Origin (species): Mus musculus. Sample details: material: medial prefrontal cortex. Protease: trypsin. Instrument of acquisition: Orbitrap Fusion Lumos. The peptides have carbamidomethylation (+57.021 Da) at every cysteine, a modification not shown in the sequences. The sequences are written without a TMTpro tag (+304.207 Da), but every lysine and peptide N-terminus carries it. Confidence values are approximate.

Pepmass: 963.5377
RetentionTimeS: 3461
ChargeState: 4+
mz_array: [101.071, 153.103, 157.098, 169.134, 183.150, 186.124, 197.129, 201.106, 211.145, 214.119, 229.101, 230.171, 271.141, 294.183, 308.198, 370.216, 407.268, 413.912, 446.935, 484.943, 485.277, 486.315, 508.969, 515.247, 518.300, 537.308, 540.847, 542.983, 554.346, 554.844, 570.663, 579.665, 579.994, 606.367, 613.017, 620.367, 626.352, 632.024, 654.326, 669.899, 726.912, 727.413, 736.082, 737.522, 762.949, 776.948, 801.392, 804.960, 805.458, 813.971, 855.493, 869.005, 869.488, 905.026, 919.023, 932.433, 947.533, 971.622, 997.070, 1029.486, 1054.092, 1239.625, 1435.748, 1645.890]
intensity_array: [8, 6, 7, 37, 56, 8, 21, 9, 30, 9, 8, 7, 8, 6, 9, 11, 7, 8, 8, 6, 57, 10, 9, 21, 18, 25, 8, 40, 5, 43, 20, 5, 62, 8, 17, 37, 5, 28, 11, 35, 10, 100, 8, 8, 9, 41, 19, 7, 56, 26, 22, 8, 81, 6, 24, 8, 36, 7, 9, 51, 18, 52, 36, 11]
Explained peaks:
654.326 y6
801.392 y7 +F
932.433 y8 +M
1029.486 y9 +P
515.247 y9^2+
1239.625 y11 +PL
1435.748 y13 +PV
1645.890 y15 +PI
737.522 b1 +K
971.622 b3 +YA
486.315 b3^2+
554.844 b4^2+ +H
620.367 b5^2+ +M
413.912 b5^3+
669.899 b6^2+ +V
446.935 b6^3+
727.413 b7^2+ +D
485.277 b7^3+
776.948 b8^2+ +V
518.300 b8^3+
805.458 b9^2+ +G
537.308 b9^3+
869.488 b10^2+ +Q
579.994 b10^3+
919.023 b11^2+ +V
613.017 b11^3+
947.533 b12^2+ +G
632.024 b12^3+
997.070 b13^2+ +V
1054.092 b14^2+ +N
736.082 b15^3+ +V
157.098 int(VG)
169.134 int(VP-CO)
183.150 int(PI-CO)
186.124 int(VN-CO)
197.129 int(VP)
201.106 int(PM-CO)
211.145 int(PI)
214.119 int(VN)
229.101 int(PM)
271.141 int(GVN)
294.183 int(PVP)
308.198 int(PIP)
407.268 int(VPIP)
101.071 immonium Q
Assignment: KYAHMVDVGQVGVNVPIPVPLPMFSFTGSR
Chance of being right: 99%
Modifications: only the fixed ones; Explained intensity: 84%; Backbone bonds with an ion: 20 of 29; Observed mass: 3850.122 Da; Residues whose order the peaks leave open: Y2-A3, P16-I17, P18-V19, P20-L21, S25-R30